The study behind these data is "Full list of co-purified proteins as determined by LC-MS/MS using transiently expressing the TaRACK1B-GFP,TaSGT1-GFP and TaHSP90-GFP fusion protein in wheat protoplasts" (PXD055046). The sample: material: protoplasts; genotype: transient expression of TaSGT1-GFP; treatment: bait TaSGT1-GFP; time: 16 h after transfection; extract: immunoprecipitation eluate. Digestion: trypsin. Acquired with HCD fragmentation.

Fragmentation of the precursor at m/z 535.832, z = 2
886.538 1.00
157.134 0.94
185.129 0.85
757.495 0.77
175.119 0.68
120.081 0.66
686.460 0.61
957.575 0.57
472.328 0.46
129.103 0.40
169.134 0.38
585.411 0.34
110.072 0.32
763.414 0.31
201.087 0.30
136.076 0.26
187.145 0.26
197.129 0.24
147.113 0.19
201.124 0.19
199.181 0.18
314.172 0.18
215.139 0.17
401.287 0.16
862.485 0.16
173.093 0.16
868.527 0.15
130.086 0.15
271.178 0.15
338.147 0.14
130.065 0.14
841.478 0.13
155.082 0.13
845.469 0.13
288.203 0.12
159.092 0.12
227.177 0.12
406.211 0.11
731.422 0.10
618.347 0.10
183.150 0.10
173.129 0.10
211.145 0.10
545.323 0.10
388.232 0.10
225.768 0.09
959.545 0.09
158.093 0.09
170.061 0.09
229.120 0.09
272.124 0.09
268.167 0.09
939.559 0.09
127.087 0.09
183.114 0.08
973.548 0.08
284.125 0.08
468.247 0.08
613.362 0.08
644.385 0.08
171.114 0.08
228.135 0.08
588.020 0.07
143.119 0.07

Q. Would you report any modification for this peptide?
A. No, nothing to report.

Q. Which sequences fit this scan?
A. LAEATLALLR (99%)

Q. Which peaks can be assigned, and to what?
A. y8 886.538; a2 157.134; b2 185.129; y7 757.495; y1 175.119; y6 686.460; y9 957.575; y4 472.328; y5 585.411; internal-AE 201.087; internal-TL-CO 187.145; internal-TL-H2O 197.129; internal-LL-CO 199.181; b3 314.172; internal-TL 215.139; y3 401.287; internal-AT 173.093; y8-H2O 868.527; y2-NH3 271.178; internal-AT-H2O 155.082; y2 288.203; internal-LL 227.177; y1-NH3 158.093; internal-AEA 272.124; y9-H2O 939.559; b5-H2O 468.247

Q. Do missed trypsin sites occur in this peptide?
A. None.